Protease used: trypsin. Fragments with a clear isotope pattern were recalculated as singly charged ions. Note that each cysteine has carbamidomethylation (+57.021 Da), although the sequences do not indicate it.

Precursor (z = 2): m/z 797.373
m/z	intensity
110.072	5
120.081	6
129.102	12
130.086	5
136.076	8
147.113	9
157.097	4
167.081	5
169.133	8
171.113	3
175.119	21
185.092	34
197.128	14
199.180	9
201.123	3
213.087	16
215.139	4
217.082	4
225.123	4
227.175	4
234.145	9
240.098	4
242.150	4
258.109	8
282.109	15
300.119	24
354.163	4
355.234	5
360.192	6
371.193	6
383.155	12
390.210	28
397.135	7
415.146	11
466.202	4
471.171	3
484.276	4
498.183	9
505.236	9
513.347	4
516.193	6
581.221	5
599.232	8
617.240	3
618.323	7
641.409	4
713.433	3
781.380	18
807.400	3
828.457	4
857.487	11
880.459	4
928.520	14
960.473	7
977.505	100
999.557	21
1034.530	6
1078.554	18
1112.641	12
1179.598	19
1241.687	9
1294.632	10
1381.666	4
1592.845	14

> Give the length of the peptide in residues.
Peptide length = 14 residues.

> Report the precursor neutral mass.
Take the m/z, subtract 1.00728, multiply what remains by 2, and you get 1592.731 Da.

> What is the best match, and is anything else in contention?
DPSDTTPVYIDTNR (very high, 99%)

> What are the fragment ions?
immonium Y (136.076); int(PV-CO) (169.133); y1 (175.119); a2 (185.092); int(PV) (197.128); b2 (213.087); int(DT) (217.082); b3-H2O (282.109); b3 (300.119); int(PVY) (360.192); y3 (390.210); b4-H2O (397.135); b4 (415.146); b5-H2O (498.183); y4 (505.236); b5 (516.193); b6-H2O (599.232); b6 (617.240); y5 (618.323); y6 (781.380); y7 (880.459); y8-NH3 (960.473); y8 (977.505); y9 (1078.554); y10 (1179.598); y11 (1294.632); y12 (1381.666)